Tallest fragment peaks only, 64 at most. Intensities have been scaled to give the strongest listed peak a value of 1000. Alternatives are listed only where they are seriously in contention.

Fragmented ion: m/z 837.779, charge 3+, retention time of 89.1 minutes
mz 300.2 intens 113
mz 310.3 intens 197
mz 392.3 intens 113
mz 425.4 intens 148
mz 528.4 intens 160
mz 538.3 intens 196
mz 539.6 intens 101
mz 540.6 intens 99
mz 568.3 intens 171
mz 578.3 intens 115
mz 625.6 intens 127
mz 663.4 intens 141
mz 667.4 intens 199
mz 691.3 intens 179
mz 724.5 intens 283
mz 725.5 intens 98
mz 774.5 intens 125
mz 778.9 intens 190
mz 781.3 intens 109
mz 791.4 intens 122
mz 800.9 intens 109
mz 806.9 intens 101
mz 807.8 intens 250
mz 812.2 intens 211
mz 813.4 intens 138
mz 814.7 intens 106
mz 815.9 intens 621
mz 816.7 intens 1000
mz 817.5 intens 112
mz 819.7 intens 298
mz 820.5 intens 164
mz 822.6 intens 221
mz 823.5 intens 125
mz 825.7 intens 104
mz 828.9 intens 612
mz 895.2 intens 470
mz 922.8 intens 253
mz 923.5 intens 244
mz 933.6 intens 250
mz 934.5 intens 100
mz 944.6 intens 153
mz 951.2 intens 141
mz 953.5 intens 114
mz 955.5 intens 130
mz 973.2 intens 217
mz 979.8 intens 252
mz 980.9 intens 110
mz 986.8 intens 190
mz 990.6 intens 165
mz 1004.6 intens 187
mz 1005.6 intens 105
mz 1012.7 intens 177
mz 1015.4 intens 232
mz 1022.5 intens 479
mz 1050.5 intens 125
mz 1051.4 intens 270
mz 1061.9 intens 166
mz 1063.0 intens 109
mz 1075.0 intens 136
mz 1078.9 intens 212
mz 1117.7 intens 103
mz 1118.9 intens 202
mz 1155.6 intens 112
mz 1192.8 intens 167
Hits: unassigned

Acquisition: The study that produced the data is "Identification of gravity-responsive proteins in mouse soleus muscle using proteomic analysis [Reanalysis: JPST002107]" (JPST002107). The sample comes from Mus musculus. Conditions of this sample: strain: C57BL/6J; material: soleus muscle; treatment: hypergravity. The digestion used trypsin. What were the spectra measured on? LTQ Orbitrap Elite. The fragment scans are low resolution (about ±0.5 m/z).